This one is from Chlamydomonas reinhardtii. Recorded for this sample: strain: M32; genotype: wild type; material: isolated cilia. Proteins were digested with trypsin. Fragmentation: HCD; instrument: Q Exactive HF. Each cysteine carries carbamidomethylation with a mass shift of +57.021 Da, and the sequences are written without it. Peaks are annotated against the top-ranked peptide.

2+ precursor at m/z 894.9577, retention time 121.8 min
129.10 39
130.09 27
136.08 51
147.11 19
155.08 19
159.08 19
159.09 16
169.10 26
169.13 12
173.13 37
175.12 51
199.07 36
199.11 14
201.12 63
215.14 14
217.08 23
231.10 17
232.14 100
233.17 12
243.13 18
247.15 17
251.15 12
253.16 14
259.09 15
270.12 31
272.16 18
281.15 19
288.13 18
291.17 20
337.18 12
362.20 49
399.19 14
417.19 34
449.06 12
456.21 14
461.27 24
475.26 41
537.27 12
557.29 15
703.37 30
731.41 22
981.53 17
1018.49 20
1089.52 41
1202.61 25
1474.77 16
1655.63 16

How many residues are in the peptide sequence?
A total of 17 residues.

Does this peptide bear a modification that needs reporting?
The answer is no.

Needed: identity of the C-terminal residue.
Arginine [R].

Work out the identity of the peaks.
y1 at 175.12; y2 at 232.14; y4 at 475.26; y6 at 703.37; y10 at 1089.52; y11 at 1202.61; b2 at 217.08; b2-H2O at 199.07; b5-H2O at 456.21; internal-TGL at 272.16

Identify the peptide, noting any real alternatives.
ESVTGLLAEADLDKDGR, almost certain, 99%

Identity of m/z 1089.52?
m/z 1089.52 is due to y10, that is, the last 10 residues (AEADLDKDGR), charge 1+.

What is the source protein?
Uncharacterized protein (CHLRE_01g009500v5, A0A2K3E5B6), residues 471 to 487.